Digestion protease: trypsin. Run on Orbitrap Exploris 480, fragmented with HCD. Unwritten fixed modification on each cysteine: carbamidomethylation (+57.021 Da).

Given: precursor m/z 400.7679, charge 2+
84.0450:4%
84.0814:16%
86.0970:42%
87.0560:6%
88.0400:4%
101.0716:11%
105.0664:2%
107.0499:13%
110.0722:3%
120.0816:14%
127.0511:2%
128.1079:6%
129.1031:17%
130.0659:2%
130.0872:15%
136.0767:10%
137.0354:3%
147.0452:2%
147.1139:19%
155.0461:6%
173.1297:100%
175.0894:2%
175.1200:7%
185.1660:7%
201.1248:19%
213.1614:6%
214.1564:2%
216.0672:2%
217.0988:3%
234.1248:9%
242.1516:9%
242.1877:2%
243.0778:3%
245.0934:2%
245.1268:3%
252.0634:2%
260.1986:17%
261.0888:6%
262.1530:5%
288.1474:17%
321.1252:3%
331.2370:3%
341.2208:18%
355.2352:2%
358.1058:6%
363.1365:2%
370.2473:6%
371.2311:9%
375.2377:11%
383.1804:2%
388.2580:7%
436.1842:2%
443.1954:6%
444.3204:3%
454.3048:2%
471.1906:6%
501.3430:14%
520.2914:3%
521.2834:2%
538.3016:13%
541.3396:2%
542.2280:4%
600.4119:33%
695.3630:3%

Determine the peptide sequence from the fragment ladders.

Neutral precursor mass: 799.521 Da, from m/z 400.7679 at charge 2+.

The y series goes from the C-terminus, and its starting value is water plus a proton (19.018):
y1 147.1139: +128.0961 = K
y2 260.1986: +113.0847 = L/I
y3 388.2580: +128.0594 = Q
y4 501.3430: +113.0850 = L/I
y5 600.4119: +99.0689 = V
Between the last y ion and the whole peptide (MH+): 200.12 = tentatively L/I + S, or T + V, order unknown

b series, N-terminal residue first, counted from a proton (1.007):
b2 201.1248: +200.1175 = tentatively L/I + S, or T + V, order unknown
b? 541.3396: +340.2148 = a gap, left open
From the final b ion to the whole peptide (MH+ minus water): 241.18 = tentatively K + L/I, order unknown

These steps get as far as {200.1175}VLQLK, leaving the gaps open. Read L as L or I.

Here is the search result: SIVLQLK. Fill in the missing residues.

200.1175: SI, 200.116 by calculation
Whole peptide: calculated 799.517 Da, measured 799.521.

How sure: 98%
Matched peaks:
- 84.0450: immonium Q-NH3
- 84.0814: immonium K-NH3
- 86.0970: immonium L/I
- 101.0716: immonium Q
- 129.1031: y1-H2O
- 130.0872: y1-NH3
- 147.1139: y1
- 173.1297: a2
- 185.1660: internal IV-CO
- 201.1248: b2
- 213.1614: internal IV
- 214.1564: internal LQ-CO
- 242.1516: internal LQ
- 242.1877: y2-H2O
- 260.1986: y2
- 341.2208: internal VLQ
- 355.2352: internal LQL
- 370.2473: y3-H2O
- 371.2311: y3-NH3
- 388.2580: y3
- 454.3048: internal IVLQ
- 501.3430: y4
- 541.3396: b5
- 600.4119: y5